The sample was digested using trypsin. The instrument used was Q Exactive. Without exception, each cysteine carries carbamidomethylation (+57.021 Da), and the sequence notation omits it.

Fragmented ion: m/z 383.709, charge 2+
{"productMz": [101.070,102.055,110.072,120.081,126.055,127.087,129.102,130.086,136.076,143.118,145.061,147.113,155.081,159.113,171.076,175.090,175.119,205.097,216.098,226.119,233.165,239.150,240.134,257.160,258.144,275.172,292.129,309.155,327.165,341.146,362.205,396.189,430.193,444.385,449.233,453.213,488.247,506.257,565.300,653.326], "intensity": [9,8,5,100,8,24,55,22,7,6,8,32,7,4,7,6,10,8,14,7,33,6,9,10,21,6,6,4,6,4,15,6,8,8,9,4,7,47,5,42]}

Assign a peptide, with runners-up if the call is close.
IFGSSQK
Chance of being right: 0.99

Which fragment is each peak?
y1 at 147.113; y2 at 275.172; y3 at 362.205; y4 at 449.233; y5 at 506.257; y6 at 653.326; y6^2 at 327.165; y1-H2O at 129.102; y1-NH3 at 130.086; y2-H2O at 257.160; y2-NH3 at 258.144; y5-H2O at 488.247; a2 at 233.165; internal GS at 145.061; internal FG at 205.097; internal SQ at 216.098; internal FGS at 292.129; immonium Q at 101.070; immonium F at 120.081

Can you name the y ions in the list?
y1, y2, y3, y4, y5 and y6.